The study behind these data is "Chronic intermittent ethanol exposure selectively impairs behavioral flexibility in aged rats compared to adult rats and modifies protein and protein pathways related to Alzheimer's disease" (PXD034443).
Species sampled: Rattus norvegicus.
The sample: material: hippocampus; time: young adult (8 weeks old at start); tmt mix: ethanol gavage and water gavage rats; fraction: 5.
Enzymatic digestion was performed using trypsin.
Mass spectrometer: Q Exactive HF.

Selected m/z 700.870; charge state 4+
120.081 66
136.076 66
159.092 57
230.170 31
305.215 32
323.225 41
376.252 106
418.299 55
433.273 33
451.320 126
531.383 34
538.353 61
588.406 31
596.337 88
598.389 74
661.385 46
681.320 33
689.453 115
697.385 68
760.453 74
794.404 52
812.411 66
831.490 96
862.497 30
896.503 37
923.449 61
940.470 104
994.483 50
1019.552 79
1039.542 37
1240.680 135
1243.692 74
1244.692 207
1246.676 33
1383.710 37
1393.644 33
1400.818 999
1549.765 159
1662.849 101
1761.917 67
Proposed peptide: [TMTpro]-LLGTPSQETWPGVSSNDEFK[TMTpro] [highly likely]
Calculated monoisotopic mass: 2799.4576 Da
Share of listed intensity explained: 17%
Bond coverage: 7 of 19
Protein: Cyclin-dependent kinase 17 (Cdk17, O35831)
Location: 404-423
Protein's organism: Rattus norvegicus
Residues the ladder does not order: P5-W10, P11-E18
Ion assignments:
ion	m/z
y1+	451.320
y2+	598.389
y10+	1383.710
b1+	418.299
b2+	531.383
b3+	588.406
b4+	689.453
imm F	120.081
imm W	159.092
whole tag	305.215
Probable co-eluting peptide: [TMTpro]-ADIGVAMGIAGSDVSK[TMTpro] (3+), giving y2+ 538.353, b4+ 661.385, b5+ 760.453, b6+ 831.490, y6+ 896.503, b8+ 1019.552